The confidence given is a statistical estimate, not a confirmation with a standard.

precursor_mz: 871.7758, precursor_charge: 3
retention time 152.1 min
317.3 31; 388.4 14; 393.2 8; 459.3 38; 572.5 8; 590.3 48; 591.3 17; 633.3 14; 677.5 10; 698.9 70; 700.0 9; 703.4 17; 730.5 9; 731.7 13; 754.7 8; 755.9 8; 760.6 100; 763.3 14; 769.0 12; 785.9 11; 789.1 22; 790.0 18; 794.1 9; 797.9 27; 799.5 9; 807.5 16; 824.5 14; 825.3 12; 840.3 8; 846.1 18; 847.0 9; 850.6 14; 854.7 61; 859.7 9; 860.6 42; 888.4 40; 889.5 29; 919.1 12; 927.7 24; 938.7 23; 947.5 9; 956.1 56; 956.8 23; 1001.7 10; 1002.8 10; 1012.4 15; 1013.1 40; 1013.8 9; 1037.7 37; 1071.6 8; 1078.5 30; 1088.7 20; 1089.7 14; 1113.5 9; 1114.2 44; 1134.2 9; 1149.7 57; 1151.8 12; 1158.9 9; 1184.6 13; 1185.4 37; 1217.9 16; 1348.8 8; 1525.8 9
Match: (+229.16)-YGVGAFNVNNMESLQGIMAAAAR (confidence 99%)
Calculated mass: 2612.3042 Da | Matched intensity: 59% | Bond coverage: 18 of 22 | Species: Paratrimastix pyriformis
Explained peaks: 317.3: y3, 388.4: y4, 393.2: b1, 459.3: y5, 590.3: y6, 591.3: y6 isotope, 677.5: b5, 698.9: b11^2+, 703.4: y7, 754.7: b12-H2O^2+, 760.6: y8, 763.3: b12^2+, 789.1: y15^2+, 824.5: b6, 854.7: b14-H2O^2+, 888.4: y9, 889.5: y9 isotope, 927.7: b15^2+, 938.7: b7, 956.1: b16^2+, 1001.7: y10, 1037.7: b8, 1071.6: y11-NH3, 1078.5: b18^2+, 1088.7: y11, 1089.7: y11 isotope, 1151.8: b9, 1184.6: b21^2+, 1217.9: y12, 1348.8: y13, 1525.8: b12

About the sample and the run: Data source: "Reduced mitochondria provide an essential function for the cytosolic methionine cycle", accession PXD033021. Taxonomy: Paratrimastix pyriformis. Sample conditions: material: cells; tmt channels: differential centrifugation subcellular fractions (LOPIT). Protease for the digest: trypsin. Fragmentation was carried out by CID, with Orbitrap Fusion as the instrument. Fragment m/z values are accurate only to about 0.5.